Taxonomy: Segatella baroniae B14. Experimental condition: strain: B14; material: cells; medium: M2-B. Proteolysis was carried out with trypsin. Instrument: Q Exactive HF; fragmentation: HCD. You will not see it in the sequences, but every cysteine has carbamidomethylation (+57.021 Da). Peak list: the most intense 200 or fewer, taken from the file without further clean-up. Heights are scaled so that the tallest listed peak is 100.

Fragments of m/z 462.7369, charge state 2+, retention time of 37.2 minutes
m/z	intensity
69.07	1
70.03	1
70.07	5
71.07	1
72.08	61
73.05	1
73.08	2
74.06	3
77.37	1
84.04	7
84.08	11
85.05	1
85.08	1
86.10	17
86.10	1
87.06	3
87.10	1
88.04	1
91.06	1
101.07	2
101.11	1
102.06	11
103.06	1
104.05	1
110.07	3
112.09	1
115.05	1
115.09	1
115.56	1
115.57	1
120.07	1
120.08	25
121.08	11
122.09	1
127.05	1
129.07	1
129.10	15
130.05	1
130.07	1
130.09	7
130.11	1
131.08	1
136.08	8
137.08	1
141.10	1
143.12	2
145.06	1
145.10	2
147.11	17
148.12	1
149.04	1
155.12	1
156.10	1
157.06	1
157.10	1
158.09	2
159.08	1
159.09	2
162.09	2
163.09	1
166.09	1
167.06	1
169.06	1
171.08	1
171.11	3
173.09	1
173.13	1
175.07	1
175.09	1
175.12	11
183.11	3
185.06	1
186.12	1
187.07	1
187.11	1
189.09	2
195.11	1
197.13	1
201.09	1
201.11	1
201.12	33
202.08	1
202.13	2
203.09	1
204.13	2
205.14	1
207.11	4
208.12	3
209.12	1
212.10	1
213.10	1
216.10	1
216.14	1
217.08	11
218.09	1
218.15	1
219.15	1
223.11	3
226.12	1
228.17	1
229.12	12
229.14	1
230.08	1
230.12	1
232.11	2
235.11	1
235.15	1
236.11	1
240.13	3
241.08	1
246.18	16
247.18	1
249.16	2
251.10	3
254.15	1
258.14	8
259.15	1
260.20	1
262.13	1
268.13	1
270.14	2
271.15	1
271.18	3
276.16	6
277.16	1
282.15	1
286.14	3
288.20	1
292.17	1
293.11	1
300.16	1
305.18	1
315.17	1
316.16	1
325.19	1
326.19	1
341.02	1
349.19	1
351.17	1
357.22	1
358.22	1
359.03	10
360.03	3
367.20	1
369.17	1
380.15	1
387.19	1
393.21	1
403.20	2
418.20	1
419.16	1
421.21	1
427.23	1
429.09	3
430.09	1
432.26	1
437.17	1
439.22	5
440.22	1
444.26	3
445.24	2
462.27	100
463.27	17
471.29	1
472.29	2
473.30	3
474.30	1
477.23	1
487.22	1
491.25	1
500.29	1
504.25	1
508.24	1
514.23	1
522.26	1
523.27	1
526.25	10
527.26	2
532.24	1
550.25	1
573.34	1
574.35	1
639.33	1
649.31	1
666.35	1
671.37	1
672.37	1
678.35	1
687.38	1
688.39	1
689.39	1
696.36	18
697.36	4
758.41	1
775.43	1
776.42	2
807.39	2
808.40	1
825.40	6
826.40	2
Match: VEGISYEK (almost certain)
Molecular formula: C41H65N9O15
Monoisotopic mass: 923.4600 Da
Precursor mass error: -0.8 ppm
Share of listed intensity explained: 46%
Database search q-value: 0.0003
Species: Segatella baroniae
Order taken from the database: none
Annotated peaks: Imm-V at 72.08, Imm-V M+1 at 73.08, Imm-E-18 at 84.04, Imm-K-17 at 84.08, Imm-E-18 M+1 at 85.05, Imm-K-17 M+1 at 85.08, Imm-L/I at 86.10, Imm-L/I M+1 at 87.10, Imm-K at 101.11, Imm-E at 102.06, Imm-E M+1 at 103.06, y1-18 at 129.10, y1-17 at 130.09, Imm-Y at 136.08, Imm-Y M+1 at 137.08, int. GI-28 at 143.12, y1 at 147.11, y1 M+1 at 148.12, int. EG-28 at 159.08, int. EG-18 at 169.06, int. GI at 171.11, int. EG at 187.07, a2 at 201.12, a2 M+1 at 202.13, int. SY-28 at 223.11, b2 at 229.12, b2 M+1 at 230.12, int. SY at 251.10, a3 at 258.14, a3 M+1 at 259.15, b3-18 at 268.13, y2 at 276.16, y2 M+1 at 277.16, int. EGI-18 at 282.15, b3 at 286.14, int. YE at 293.11, int. EGI at 300.16, int. SYE at 380.15, int. EGIS at 387.19, y3-18 at 421.21, y3 at 439.22, y3 M+1 at 440.22, y4-18 at 508.24, y4 at 526.25, y4 M+1 at 527.26, y5 at 639.33, y6-18 at 678.35, y6 at 696.36, y6 M+1 at 697.36, y7-18 at 807.39, y7-18 M+1 at 808.40, y7 at 825.40, y7 M+1 at 826.40